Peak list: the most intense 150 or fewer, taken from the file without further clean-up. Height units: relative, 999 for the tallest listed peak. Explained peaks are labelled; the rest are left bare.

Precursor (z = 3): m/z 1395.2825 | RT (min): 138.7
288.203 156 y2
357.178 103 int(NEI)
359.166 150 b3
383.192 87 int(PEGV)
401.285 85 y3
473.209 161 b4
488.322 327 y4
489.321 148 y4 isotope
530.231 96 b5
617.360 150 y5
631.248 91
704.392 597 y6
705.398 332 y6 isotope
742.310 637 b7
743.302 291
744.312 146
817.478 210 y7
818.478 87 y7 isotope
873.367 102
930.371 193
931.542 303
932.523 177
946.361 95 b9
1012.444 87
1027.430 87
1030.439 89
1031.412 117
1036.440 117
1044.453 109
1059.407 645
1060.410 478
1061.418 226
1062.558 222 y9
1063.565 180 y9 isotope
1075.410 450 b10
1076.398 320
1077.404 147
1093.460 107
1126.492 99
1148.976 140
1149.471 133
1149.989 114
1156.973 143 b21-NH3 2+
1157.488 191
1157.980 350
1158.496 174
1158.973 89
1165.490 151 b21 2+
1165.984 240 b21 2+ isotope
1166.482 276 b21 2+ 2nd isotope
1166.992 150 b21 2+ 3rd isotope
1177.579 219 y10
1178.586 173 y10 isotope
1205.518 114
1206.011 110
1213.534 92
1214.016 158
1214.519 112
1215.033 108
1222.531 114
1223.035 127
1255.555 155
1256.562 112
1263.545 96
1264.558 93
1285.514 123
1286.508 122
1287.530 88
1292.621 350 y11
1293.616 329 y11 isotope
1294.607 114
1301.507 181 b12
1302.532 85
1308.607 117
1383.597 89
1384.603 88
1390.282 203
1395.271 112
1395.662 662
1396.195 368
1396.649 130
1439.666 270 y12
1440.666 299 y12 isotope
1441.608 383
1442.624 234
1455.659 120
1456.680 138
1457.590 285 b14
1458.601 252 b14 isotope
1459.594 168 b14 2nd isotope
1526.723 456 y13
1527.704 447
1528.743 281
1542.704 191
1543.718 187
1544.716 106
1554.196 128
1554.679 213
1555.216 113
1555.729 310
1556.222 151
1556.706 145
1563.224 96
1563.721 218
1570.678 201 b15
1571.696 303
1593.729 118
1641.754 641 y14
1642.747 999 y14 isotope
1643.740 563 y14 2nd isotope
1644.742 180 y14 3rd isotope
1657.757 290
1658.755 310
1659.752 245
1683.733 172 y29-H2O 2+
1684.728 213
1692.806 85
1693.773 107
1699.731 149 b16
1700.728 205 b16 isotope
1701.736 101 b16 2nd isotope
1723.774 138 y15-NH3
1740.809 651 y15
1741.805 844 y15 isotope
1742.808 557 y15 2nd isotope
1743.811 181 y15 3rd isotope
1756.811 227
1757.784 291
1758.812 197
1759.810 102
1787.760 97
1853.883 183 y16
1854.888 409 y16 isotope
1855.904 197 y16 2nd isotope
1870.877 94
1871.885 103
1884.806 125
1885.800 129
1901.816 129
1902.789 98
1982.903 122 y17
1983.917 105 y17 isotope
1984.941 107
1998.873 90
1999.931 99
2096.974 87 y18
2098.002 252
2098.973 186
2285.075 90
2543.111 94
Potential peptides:
1) SRDNGPDGM(+15.99)EPEGVIESNWNEIVDSFDDMNLSESLLR with an M+1 precursor (prob. 60%)
2) SRDNGPDGM(+15.99)EPEGVIESN(+0.98)WNEIVDSFDDMNLSESLLR (prob. 20%)
Precursor neutral mass: 4182.826 Da (M+1 peak)

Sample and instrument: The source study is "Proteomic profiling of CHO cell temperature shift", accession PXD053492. The sample was prepared from Cricetulus griseus. Sample details: strain: CHO-K1 (monoclonal antibody producing); material: cells; medium: SFM-II; treatment: temperature shift to 31 °C. Digestion of the proteins employed trypsin. These are HCD spectra acquired on Orbitrap Eclipse.